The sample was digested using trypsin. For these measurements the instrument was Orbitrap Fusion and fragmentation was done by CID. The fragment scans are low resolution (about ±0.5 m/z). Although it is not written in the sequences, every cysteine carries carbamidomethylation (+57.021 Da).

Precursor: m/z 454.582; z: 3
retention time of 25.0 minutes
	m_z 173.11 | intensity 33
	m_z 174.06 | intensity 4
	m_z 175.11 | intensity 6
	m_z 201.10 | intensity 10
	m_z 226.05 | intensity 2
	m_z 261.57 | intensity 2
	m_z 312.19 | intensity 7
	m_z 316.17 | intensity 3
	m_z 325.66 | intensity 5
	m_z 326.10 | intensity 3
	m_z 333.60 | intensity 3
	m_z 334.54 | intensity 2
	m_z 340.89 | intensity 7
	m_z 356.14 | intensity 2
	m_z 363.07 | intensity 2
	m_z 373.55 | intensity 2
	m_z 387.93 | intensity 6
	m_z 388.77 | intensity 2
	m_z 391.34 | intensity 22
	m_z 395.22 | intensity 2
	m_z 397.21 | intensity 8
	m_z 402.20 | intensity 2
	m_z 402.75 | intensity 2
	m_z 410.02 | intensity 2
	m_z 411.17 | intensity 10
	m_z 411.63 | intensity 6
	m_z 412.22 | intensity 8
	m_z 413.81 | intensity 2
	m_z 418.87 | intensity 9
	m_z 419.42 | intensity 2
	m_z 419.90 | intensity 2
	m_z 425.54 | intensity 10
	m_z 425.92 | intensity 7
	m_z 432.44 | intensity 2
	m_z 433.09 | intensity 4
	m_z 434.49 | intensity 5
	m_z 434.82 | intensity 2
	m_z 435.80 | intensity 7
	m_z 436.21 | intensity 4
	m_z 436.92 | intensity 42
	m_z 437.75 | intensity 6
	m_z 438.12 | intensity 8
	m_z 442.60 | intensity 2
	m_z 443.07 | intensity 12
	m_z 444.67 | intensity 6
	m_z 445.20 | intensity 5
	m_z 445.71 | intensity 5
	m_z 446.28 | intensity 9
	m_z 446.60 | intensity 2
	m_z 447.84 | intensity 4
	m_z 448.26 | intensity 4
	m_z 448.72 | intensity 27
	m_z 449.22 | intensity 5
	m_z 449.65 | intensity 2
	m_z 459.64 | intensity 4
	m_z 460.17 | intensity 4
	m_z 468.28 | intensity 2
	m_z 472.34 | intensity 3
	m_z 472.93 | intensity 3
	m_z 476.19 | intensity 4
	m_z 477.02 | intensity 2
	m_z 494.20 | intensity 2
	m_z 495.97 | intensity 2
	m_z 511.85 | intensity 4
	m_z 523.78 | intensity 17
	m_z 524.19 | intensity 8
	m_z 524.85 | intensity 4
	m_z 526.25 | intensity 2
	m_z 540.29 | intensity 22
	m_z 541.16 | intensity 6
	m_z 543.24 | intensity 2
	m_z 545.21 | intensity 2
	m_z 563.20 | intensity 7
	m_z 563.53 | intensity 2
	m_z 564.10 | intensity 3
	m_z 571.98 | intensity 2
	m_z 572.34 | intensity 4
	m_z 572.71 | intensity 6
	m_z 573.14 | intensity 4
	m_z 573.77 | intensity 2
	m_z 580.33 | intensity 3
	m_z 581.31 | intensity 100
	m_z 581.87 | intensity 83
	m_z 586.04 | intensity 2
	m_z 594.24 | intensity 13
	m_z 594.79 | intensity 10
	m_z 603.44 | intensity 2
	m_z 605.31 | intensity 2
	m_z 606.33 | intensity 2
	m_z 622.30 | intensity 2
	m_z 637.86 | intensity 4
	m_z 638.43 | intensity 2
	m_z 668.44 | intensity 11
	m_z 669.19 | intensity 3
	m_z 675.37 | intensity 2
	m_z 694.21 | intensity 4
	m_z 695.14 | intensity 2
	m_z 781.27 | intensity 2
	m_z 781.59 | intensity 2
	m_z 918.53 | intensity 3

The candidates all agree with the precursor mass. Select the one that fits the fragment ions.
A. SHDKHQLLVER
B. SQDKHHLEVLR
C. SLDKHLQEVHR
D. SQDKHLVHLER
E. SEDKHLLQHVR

The answer is C. How many b and y ions match? 8 for A, 5 for B, 21 for C, 6 for D and 10 for E.

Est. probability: 99%
Labelled peaks: 173.11 (a2) | 175.11 (y1) | 201.10 (b2) | 312.19 (y2) | 316.17 (b3) | 391.34 (y6^2+) | 411.17 (y3) | 425.54 (y10^3+) | 448.72 (prec-18^3+) | 523.78 (y8^2+) | 540.29 (y4) | 541.16 (y4 isotope) | 581.31 (b5 or y9^2+) | 594.24 (b10^2+) | 637.86 (y10^2+) | 668.44 (y5) | 918.53 (y7)